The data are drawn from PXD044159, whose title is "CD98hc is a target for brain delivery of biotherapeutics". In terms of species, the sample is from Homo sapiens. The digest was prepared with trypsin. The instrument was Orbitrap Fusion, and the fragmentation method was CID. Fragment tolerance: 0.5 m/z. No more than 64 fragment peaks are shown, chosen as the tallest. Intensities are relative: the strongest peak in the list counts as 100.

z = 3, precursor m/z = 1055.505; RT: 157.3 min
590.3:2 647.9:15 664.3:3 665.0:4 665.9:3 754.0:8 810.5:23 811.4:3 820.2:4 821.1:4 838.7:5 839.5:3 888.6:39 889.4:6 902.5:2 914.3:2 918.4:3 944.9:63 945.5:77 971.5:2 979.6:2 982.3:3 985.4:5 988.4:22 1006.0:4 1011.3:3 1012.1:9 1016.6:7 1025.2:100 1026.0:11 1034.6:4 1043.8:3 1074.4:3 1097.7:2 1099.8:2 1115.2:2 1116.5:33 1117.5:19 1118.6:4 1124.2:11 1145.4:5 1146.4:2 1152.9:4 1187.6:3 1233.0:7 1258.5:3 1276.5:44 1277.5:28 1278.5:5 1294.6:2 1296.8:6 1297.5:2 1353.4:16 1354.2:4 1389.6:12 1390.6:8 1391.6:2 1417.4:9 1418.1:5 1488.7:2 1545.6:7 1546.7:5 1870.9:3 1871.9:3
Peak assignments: {"918.4": "y8", "1116.5": "y10 +PT", "1276.5": "y11 +C(+57.02)", "1389.6": "y12 +L", "1545.6": "y14 +GV", "1097.7": "y20²⁺", "971.5": "b8", "1294.6": "b11 +HAD", "647.9": "b11²⁺", "754.0": "b13²⁺ +PD", "810.5": "b14²⁺ +L", "888.6": "b16²⁺ +GV", "944.9": "b17²⁺ +L", "1025.2": "b18²⁺ +C(+57.02)", "1124.2": "b20²⁺ +PT", "1296.8": "b23²⁺ +GC(+57.02)Q", "1353.4": "b24²⁺ +L", "1417.4": "b25²⁺ +Q", "1258.5": "y11-H2O", "1117.5": "y10+i", "1277.5": "y11+i", "1390.6": "y12+i", "1546.7": "y14+i"}
Peptide: (+229.16)-APDAGGC(+57.02)LHADPDLGVLC(+57.02)PTGC(+57.02)QLQEAL (very high)
PTMs: a TMT 6/10/11-plex tag on the N-terminus, carbamidomethylation on C7, carbamidomethylation on C18 and carbamidomethylation on C22
Formula: C130[13C]4H215N36[15N]O45S3
Calculated mass: 3163.4939 Da
Share of listed intensity explained: 65%
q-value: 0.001
Protein match: Fibrinogen beta chain (FGB, P02675)
Observed mass: 3163.493 Da
Stretches of unproven order: A1-L8, H9-D11, P12-D13, G15-V16, P19-T20, G21-Q23, E26-L28